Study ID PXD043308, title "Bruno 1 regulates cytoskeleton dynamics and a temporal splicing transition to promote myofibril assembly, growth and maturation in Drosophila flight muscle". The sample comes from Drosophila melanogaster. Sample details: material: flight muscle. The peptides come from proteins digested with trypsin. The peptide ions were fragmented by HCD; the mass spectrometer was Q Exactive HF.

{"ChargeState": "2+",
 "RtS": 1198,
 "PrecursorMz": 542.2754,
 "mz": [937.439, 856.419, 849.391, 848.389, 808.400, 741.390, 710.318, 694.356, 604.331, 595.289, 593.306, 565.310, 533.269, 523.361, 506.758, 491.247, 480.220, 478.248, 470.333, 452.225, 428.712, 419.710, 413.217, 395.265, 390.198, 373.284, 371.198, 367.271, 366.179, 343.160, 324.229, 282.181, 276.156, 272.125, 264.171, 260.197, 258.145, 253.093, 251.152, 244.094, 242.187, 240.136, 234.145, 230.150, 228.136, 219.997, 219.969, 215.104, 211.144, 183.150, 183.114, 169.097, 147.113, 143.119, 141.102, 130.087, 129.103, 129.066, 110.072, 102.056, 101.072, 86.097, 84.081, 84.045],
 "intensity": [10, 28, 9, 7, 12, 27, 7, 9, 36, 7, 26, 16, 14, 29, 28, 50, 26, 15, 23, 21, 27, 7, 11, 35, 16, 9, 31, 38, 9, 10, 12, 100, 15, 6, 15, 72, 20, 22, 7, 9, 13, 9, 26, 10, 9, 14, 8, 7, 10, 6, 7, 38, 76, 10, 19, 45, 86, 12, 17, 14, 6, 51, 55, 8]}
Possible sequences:
* AGVDHITNEK: firm, 99%
PTMs: none; Elemental formula: C45H74N14O17; Mass error: +0.6 ppm; Intensity explained: 62%; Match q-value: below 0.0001; Stretches of unproven order: none
Labelled peaks: 84.045 immonium E-H2O | 84.081 immonium K-NH3 | 86.097 immonium L/I | 101.072 a2 | 102.056 immonium E | 110.072 immonium H | 129.066 b2 | 129.103 y1-H2O | 130.087 y1-NH3 | 147.113 y1 | 215.104 internal VD | 228.136 b3 | 244.094 internal NE | 251.152 internal HI | 253.093 internal DH | 258.145 y2-H2O | 272.125 internal GVD | 276.156 y2 | 343.160 b4 | 366.179 internal DHI | 371.198 y6++ | 390.198 y3 | 419.710 y7-H2O++ | 428.712 y7++ | 452.225 a5 | 478.248 y8++ | 480.220 b5 | 491.247 y4 | 506.758 y9++ | 533.269 precursor-H2O++ | 565.310 a6 | 593.306 b6 | 604.331 y5 | 694.356 b7 | 741.390 y6 | 808.400 b8 | 856.419 y7 | 937.439 b9